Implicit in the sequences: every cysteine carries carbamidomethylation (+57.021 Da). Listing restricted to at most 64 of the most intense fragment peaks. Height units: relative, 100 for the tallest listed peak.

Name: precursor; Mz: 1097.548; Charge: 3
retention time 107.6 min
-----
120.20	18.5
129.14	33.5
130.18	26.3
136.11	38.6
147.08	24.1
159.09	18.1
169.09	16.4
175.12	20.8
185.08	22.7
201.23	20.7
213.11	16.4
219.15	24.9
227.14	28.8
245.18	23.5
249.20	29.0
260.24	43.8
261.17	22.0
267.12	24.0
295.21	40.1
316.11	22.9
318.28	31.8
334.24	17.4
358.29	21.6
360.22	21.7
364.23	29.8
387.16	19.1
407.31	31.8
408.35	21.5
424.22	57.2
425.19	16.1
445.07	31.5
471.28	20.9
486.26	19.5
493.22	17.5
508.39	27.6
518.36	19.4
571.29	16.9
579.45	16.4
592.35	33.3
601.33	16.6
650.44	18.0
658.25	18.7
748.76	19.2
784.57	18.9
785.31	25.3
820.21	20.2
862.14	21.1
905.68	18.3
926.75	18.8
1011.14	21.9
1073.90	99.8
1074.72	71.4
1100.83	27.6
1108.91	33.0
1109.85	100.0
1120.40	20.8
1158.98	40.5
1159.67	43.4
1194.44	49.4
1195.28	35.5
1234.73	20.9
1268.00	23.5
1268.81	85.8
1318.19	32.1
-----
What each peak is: 147.08 -> y1; 260.24 -> y2; 407.31 -> y3; 508.39 -> y4; 579.45 -> y5; 650.44 -> y6; 1073.90 -> y20++; 1108.91 -> y21++; 1158.98 -> y22++; 1194.44 -> y23++; 1268.00 -> y24++; 424.22 -> b3; 571.29 -> b4; 658.25 -> b5; 129.14 -> y1-H2O; 249.20 -> a2; 120.20 -> imm(F); 136.11 -> imm(Y); 425.19 -> b3 iso1
Candidate sequences:
  YLM[+15.9949]FSVFAVAPGELGEDRADVIDEAATFLK, 0.90
Molecular formula: C150H228N34O47S
Theoretical neutral mass: 3289.6217 Da
Share of listed intensity explained: 34%
Backbone bonds with an ion: 14 of 29
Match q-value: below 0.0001
Protein: Coproheme decarboxylase (chdC, A0QW25)
Taxon: Mycolicibacterium smegmatis

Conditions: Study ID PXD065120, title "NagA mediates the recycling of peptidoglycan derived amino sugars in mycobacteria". In terms of species, the sample is from Mycolicibacterium smegmatis. Recorded for this sample: material: whole cells; medium: Middlebrook 7H9; time: mid-exponential phase (OD600 0.8); genotype: wild type. The peptides result from digestion with trypsin. Mass spectrometer: Orbitrap Fusion. Fragment m/z values are accurate only to about 0.5.